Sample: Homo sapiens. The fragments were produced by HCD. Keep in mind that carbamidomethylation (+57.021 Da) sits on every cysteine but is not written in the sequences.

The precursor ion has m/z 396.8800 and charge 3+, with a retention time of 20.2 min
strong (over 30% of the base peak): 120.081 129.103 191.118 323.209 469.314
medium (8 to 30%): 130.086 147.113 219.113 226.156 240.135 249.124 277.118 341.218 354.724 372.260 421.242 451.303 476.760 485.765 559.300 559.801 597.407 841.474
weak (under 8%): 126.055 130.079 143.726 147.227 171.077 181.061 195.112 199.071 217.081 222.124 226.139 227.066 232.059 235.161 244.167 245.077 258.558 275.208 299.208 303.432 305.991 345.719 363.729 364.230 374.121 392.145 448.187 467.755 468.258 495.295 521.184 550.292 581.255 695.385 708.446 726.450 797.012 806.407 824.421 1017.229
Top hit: AFEDEKPPKK
Reliability: firm
Runners-up: none in contention
PTMs: none; Calculated monoisotopic mass: 1187.6186 Da; Error: -0.4 ppm; Bond coverage: 9 of 9; Protein's organism: Homo sapiens; Observed mass: 1187.618 Da
Fragment annotation: {"imm(F)": 120.08, "y(1)-18": 129.10, "y(1)-17": 130.09, "y(1)": 147.11, "a(2)": 191.12, "PP internal": 195.11, "ED-28 internal": 217.08, "b(2)": 219.11, "KP internal": 226.16, "ED-18 internal": 227.07, "y(4)(2+)": 235.16, "ED internal": 245.08, "FE-28 internal": 249.12, "y(2)": 275.21, "FE internal": 277.12, "y(5)(2+)": 299.21, "KPP internal": 323.21, "y(6)-18(2+)": 354.72, "y(6)(2+)": 363.73, "y(3)": 372.26, "EDE internal": 374.12, "FED internal": 392.15, "y(7)(2+)": 421.24, "y(4)-18": 451.30, "y(4)": 469.31, "y(8)-18(2+)": 476.76, "y(8)(2+)": 485.77, "FEDE internal": 521.18, "y(9)-18(2+)": 550.29, "y(9)(2+)": 559.30, "y(9)(2+) M+1": 559.80, "y(5)": 597.41, "y(6)-18": 708.45, "y(6)": 726.45, "y(7)": 841.47}